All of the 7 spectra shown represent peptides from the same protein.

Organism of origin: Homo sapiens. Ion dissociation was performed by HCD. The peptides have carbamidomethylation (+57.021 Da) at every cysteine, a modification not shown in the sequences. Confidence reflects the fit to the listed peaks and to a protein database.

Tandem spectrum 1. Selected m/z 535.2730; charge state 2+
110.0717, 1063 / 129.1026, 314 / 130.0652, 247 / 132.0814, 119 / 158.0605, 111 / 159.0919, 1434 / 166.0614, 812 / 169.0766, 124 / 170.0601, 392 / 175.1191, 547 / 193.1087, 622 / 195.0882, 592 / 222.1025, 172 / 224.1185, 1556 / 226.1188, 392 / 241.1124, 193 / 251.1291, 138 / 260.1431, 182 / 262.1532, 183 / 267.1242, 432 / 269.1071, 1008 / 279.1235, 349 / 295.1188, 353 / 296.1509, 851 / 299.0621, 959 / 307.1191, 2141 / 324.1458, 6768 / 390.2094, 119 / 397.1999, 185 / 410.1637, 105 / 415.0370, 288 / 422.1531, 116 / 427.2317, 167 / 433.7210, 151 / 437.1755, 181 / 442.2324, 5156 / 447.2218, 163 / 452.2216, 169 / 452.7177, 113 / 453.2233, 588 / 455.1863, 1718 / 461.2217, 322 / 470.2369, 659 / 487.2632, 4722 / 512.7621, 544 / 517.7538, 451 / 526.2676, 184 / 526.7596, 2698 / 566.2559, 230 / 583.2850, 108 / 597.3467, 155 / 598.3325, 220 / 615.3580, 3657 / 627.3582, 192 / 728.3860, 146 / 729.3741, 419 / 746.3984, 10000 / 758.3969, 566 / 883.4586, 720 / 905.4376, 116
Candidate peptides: {"WHMKPQSR": 0.99}
Annotation: 110.0717 = immonium H, 159.0919 = immonium W, 175.1191 = y1, 226.1188 = internal-PQ, 241.1124 = internal-HM-CO, 260.1431 = internal-MK, 262.1532 = y2, 269.1071 = internal-HM, 296.1509 = a2, 324.1458 = b2, 390.2094 = y3, 397.1999 = internal-HMK, 433.7210 = y7-NH3^2+, 437.1755 = b3-H2O, 442.2324 = y7^2+, 455.1863 = b3, 470.2369 = y4-NH3, 487.2632 = y4, 526.2676 = p-H2O^2+, 526.7596 = p-NH3^2+, 566.2559 = b4-NH3, 583.2850 = b4, 597.3467 = y5-H2O, 598.3325 = y5-NH3, 615.3580 = y5, 728.3860 = y6-H2O, 729.3741 = y6-NH3, 746.3984 = y6, 883.4586 = y7

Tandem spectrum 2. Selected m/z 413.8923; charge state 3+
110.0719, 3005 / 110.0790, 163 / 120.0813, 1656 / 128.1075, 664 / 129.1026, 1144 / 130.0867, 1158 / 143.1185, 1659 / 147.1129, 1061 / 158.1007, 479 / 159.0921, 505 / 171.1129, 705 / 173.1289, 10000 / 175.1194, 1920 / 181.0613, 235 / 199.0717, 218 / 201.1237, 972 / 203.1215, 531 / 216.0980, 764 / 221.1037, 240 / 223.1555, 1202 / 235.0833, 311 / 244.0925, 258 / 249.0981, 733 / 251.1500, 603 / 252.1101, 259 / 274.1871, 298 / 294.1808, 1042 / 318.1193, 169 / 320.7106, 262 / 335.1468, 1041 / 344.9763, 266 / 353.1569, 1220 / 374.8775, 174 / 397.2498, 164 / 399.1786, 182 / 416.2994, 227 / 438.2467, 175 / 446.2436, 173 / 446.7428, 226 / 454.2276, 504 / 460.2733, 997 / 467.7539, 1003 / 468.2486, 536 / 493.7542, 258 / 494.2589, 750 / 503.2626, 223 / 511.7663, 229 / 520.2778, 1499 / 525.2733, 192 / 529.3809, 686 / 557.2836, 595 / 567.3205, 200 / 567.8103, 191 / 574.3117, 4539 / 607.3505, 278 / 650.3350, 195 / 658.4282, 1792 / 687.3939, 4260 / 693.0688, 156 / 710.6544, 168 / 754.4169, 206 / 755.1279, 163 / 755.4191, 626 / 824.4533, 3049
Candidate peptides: {"SLSQHINWVR": 0.99}
Annotation: 110.0719 = immonium H, 159.0921 = immonium W, 173.1289 = a2, 175.1194 = y1, 201.1237 = b2, 216.0980 = internal-SQ, 223.1555 = internal-HI-CO, 251.1500 = internal-HI, 274.1871 = y2, 335.1468 = internal-SQH-H2O, 353.1569 = internal-SQH, 460.2733 = y3, 468.2486 = y7-NH3^2+, 511.7663 = y8-NH3^2+, 520.2778 = y8^2+, 557.2836 = y4-NH3, 567.8103 = y9-H2O^2+, 574.3117 = y4, 687.3939 = y5, 824.4533 = y6

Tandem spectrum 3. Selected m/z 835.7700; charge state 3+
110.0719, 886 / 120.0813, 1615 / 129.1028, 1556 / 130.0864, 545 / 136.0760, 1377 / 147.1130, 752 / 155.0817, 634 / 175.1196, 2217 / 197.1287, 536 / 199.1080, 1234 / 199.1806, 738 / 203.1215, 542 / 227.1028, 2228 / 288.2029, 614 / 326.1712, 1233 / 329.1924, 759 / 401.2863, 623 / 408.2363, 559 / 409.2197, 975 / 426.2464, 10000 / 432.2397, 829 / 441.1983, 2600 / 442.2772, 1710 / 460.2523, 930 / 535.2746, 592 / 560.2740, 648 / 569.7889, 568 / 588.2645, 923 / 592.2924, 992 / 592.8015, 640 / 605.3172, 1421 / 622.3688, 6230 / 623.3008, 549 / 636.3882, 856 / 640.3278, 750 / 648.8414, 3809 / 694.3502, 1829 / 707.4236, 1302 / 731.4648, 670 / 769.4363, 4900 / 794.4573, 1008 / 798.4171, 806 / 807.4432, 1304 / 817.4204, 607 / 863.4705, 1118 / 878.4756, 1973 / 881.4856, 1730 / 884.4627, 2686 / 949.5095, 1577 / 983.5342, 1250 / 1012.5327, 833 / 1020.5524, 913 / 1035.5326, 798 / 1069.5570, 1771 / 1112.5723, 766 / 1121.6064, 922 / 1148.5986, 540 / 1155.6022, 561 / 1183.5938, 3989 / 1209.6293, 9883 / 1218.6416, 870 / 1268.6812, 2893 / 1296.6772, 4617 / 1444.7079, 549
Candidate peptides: {"RPPATLASSMGNLPEVDFPVPPGR": 0.99}
Annotation: 120.0813 = immonium F, 155.0817 = internal-PG, 175.1196 = y1, 197.1287 = internal-PV, 199.1080 = internal-PE-CO, 227.1028 = internal-PE, 326.1712 = internal-PEV, 329.1924 = y3, 408.2363 = y4-H2O, 409.2197 = y4-NH3, 426.2464 = y4, 432.2397 = b9-H2O^2+, 441.1983 = internal-PEVD, 535.2746 = b11^2+, 588.2645 = internal-PEVDF, 592.2924 = b12^2+, 605.3172 = y11^2+, 622.3688 = y6, 636.3882 = b6, 640.3278 = b13-NH3^2+, 648.8414 = b13^2+, 707.4236 = b7, 769.4363 = y7, 794.4573 = b8, 863.4705 = b9-H2O, 881.4856 = b9, 884.4627 = y8, 983.5342 = y9, 1012.5327 = b10, 1069.5570 = b11, 1112.5723 = y10, 1155.6022 = a12, 1183.5938 = b12, 1209.6293 = y11, 1268.6812 = a13, 1296.6772 = b13

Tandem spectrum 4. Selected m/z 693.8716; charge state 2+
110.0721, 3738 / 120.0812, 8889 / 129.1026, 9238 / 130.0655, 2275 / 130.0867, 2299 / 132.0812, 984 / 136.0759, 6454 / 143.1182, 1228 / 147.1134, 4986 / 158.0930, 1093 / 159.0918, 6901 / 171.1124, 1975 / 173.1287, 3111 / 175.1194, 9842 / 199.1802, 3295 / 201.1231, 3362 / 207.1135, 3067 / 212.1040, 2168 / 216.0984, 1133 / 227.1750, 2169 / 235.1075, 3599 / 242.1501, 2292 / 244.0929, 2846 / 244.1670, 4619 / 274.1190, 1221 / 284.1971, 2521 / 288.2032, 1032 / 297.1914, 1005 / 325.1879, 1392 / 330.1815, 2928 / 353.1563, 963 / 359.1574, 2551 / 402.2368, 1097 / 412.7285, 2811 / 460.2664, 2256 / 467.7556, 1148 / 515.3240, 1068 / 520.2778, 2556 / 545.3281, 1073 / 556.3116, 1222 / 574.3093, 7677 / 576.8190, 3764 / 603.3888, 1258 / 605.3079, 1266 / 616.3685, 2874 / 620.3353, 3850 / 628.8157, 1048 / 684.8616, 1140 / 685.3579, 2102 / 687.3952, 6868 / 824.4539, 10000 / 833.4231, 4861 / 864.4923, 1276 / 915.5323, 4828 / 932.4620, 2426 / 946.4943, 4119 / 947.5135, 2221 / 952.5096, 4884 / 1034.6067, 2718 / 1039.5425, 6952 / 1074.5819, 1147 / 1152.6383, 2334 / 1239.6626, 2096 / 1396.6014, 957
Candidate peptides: {"FSLSQHINWVR": 0.99}
Annotation: 110.0721 = immonium H, 120.0812 = immonium F, 158.0930 = y1-NH3, 159.0918 = immonium W, 173.1287 = internal-SL-CO, 175.1194 = y1, 201.1231 = internal-SL, 207.1135 = a2, 216.0984 = internal-SQ, 235.1075 = b2, 330.1815 = b3-H2O, 353.1563 = internal-SQH, 412.7285 = y6^2+, 460.2664 = y3, 520.2778 = y8^2+, 574.3093 = y4, 576.8190 = y9^2+, 620.3353 = y10^2+, 684.8616 = p-H2O^2+, 685.3579 = p-NH3^2+, 687.3952 = y5, 824.4539 = y6, 952.5096 = y7, 1039.5425 = y8, 1152.6383 = y9, 1239.6626 = y10

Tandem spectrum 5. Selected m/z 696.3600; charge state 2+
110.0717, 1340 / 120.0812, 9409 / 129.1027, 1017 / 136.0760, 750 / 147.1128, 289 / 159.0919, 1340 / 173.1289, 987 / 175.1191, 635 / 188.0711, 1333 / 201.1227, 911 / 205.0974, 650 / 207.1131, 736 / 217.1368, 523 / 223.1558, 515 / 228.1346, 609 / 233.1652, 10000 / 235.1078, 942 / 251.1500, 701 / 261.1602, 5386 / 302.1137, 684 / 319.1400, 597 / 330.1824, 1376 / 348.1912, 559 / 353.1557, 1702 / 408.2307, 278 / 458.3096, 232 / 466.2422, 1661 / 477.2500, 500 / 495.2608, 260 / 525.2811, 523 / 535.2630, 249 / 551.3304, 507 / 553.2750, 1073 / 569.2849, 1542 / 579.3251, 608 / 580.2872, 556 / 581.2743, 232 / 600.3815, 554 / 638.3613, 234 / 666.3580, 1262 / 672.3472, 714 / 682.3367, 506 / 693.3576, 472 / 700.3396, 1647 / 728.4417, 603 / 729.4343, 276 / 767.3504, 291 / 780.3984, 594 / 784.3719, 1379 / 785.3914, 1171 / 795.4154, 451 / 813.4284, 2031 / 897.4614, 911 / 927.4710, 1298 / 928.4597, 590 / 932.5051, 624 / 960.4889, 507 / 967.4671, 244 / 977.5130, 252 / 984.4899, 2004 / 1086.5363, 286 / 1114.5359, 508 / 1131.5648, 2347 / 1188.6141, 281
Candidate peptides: {"FLFSLSQHINW": 0.99}
Annotation: 110.0717 = immonium H, 120.0812 = immonium F, 159.0919 = immonium W, 173.1289 = internal-SL-CO, 201.1227 = internal-SL, 205.0974 = y1, 207.1131 = internal-FS-CO, 223.1558 = internal-HI-CO, 228.1346 = internal-IN, 233.1652 = a2, 235.1078 = internal-FS, 251.1500 = internal-HI, 261.1602 = b2, 302.1137 = y2-NH3, 319.1400 = y2, 330.1824 = internal-LFS-H2O, 348.1912 = internal-LFS, 353.1557 = internal-SQH, 408.2307 = b3, 466.2422 = internal-LSQH, 477.2500 = b4-H2O, 495.2608 = b4, 569.2849 = y4, 767.3504 = y6-NH3, 784.3719 = y6, 897.4614 = y7, 932.5051 = a8, 960.4889 = b8, 967.4671 = y8-NH3, 984.4899 = y8, 1114.5359 = y9-NH3, 1131.5648 = y9

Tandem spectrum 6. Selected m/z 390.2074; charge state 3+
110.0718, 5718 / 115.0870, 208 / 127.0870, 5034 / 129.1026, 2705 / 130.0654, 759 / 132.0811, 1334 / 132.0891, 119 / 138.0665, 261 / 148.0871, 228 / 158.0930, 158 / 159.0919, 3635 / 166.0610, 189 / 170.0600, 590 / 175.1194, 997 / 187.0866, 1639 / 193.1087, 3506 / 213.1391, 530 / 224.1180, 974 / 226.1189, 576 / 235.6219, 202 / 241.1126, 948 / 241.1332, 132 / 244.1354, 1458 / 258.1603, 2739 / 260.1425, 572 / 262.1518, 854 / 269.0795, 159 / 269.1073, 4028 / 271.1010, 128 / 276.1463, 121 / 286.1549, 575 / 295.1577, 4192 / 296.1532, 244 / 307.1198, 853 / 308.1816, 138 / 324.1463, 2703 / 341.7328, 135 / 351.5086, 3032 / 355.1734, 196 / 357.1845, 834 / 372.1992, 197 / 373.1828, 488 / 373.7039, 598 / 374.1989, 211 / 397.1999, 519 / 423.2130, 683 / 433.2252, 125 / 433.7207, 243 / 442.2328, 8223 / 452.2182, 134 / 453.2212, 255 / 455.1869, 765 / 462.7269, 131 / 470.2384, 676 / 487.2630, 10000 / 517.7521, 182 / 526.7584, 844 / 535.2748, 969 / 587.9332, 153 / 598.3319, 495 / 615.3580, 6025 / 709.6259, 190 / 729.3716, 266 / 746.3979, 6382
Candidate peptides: {"VWHMKPQSR": 0.99}
Annotation: 110.0718 = immonium H, 158.0930 = y1-NH3, 159.0919 = immonium W, 175.1194 = y1, 226.1189 = internal-PQ, 235.6219 = y4-NH3^2+, 241.1126 = internal-HM-CO, 244.1354 = y4^2+, 258.1603 = a2, 260.1425 = internal-MK, 262.1518 = y2, 269.1073 = internal-HM, 286.1549 = b2, 295.1577 = y7^3+, 296.1532 = internal-WH-CO, 308.1816 = y5^2+, 324.1463 = internal-WH, 357.1845 = y8^3+, 372.1992 = y3-H2O, 373.1828 = y3-NH3, 373.7039 = y6^2+, 397.1999 = internal-HMK, 423.2130 = b3, 433.2252 = y7-H2O^2+, 433.7207 = y7-NH3^2+, 442.2328 = y7^2+, 455.1869 = internal-WHM, 470.2384 = y4-NH3, 487.2630 = y4, 526.7584 = y8-NH3^2+, 535.2748 = y8^2+, 598.3319 = y5-NH3, 615.3580 = y5, 729.3716 = y6-NH3, 746.3979 = y6

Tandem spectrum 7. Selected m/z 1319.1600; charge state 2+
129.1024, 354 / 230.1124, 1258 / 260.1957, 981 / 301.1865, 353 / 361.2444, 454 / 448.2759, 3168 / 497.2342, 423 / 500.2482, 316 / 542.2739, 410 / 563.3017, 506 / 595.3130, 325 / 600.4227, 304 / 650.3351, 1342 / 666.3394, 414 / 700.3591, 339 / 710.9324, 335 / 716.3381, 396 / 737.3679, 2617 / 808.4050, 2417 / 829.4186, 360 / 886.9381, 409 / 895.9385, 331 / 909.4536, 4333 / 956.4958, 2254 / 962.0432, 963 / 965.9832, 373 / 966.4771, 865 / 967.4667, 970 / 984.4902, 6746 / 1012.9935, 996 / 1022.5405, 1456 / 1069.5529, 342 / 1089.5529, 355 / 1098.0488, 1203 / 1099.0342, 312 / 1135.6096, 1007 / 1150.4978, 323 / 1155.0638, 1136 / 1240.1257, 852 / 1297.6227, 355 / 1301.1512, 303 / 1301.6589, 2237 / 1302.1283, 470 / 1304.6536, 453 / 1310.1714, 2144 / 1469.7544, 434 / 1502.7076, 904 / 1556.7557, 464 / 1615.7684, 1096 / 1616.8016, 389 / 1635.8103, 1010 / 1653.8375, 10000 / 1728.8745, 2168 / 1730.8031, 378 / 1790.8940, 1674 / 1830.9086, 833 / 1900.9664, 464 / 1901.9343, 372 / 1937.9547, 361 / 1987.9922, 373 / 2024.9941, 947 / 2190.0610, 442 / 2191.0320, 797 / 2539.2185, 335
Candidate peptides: {"SAAVNGLSFHPSGNYLITASSDSTLK": 0.99}
Annotation: 129.1024 = y1-H2O, 230.1124 = b3, 260.1957 = y2, 361.2444 = y3, 448.2759 = y4, 500.2482 = b6, 563.3017 = y5, 595.3130 = b7-H2O, 650.3351 = y6, 700.3591 = b8, 737.3679 = y7, 808.4050 = y8, 829.4186 = b9-H2O, 886.9381 = y17-H2O^2+, 895.9385 = y17^2+, 909.4536 = y9, 956.4958 = a10, 966.4771 = b10-H2O, 967.4667 = b10-NH3, 984.4902 = b10, 1012.9935 = y19^2+, 1022.5405 = y10, 1069.5529 = y20^2+, 1089.5529 = y21-NH3^2+, 1098.0488 = y21^2+, 1135.6096 = y11, 1155.0638 = y22^2+, 1240.1257 = y24^2+, 1310.1714 = p-H2O^2+, 1469.7544 = y14, 1502.7076 = b15, 1556.7557 = y15, 1615.7684 = b16, 1635.8103 = y16-H2O, 1653.8375 = y16, 1728.8745 = b17, 1790.8940 = y17, 1900.9664 = b19, 1937.9547 = y18, 1987.9922 = b20, 2024.9941 = y19, 2190.0610 = b22

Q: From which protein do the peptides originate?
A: POC1 centriolar protein homolog A (POC1A, Q8NBT0).

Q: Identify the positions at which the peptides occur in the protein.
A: VWHMKPQSR (45-53), WHMKPQSR (46-53), FLFSLSQHINW (137-147), FSLSQHINWVR (139-149), SLSQHINWVR (140-149), SAAVNGLSFHPSGNYLITASSDSTLK (229-254), RPPATLASSMGNLPEVDFPVPPGR (315-338).

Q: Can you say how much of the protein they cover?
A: Sequence coverage is 18% (72 of 407 residues).